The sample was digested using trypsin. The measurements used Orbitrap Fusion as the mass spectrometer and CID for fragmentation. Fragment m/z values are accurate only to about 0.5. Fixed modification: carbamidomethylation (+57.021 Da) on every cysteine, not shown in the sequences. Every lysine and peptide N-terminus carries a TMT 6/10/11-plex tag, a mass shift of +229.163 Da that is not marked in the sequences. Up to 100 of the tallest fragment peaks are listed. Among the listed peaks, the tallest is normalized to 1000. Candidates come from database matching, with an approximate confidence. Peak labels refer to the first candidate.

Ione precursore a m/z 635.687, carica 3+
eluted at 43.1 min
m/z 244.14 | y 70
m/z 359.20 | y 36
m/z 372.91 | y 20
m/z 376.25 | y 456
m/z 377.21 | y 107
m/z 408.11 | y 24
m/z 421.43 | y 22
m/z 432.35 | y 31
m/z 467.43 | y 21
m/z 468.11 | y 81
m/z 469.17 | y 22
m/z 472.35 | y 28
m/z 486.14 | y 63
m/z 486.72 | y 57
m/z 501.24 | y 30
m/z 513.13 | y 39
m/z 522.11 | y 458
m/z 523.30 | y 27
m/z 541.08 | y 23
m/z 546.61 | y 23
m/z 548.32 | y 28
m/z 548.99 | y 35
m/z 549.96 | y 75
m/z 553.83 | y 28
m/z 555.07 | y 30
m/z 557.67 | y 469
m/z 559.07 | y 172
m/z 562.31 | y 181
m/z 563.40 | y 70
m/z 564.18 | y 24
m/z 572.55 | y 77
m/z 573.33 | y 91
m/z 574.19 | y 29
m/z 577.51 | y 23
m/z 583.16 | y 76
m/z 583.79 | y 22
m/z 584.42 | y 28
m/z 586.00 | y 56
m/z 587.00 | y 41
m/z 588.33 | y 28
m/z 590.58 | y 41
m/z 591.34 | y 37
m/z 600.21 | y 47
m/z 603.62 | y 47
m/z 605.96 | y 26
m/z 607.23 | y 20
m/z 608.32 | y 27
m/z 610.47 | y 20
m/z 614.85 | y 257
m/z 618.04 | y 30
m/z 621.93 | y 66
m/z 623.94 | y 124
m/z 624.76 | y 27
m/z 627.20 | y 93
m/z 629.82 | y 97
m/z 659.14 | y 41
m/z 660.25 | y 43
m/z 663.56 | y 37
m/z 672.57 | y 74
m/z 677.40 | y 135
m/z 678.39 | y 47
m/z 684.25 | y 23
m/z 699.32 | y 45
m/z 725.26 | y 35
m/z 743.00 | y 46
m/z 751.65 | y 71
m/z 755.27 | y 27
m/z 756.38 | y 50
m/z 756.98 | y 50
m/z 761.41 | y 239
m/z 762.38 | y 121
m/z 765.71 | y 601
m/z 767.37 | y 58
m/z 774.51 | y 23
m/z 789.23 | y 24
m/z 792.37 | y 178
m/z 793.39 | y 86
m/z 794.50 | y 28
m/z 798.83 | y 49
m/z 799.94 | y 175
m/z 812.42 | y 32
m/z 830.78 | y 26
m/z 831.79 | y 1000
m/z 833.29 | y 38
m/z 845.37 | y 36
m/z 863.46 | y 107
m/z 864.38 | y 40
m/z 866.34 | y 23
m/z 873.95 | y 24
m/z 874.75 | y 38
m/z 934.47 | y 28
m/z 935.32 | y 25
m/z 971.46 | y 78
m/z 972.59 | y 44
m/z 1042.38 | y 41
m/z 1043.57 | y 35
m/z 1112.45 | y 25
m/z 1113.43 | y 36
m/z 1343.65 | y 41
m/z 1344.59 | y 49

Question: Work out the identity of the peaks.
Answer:
| m/z | ion |
|---|---|
| 376.25 | y1+ |
| 377.21 | y1+ 13C |
| 468.11 | y6++ |
| 522.11 | b8++ |
| 557.67 | b9++ |
| 562.31 | y2+ |
| 563.40 | y2+ 13C |
| 629.82 | parent-H2O+++ |
| 677.40 | y3+ |
| 678.39 | y3+ 13C |
| 761.41 | b5+ |
| 762.38 | b5+ 13C |
| 765.71 | b12++ |
| 792.37 | y4+ |
| 793.39 | y4+ 13C |
| 845.37 | y5-H2O+ |
| 863.46 | y5+ |
| 864.38 | y5+ 13C |
| 934.47 | y6+ |
| 971.46 | b7+ |
| 972.59 | b7+ 13C |
| 1343.65 | b11+ |

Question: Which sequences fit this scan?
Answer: EVTTTPLAADDWK (confidence 99%)

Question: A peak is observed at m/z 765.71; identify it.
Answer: The peak at m/z 765.71 belongs to b12++, i.e. the first 12 residues (EVTTTPLAADDW), charge 2+.

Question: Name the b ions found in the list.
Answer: b5, b7, b8, b9, b11 and b12.

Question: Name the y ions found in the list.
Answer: y1, y2, y3, y4, y5 and y6.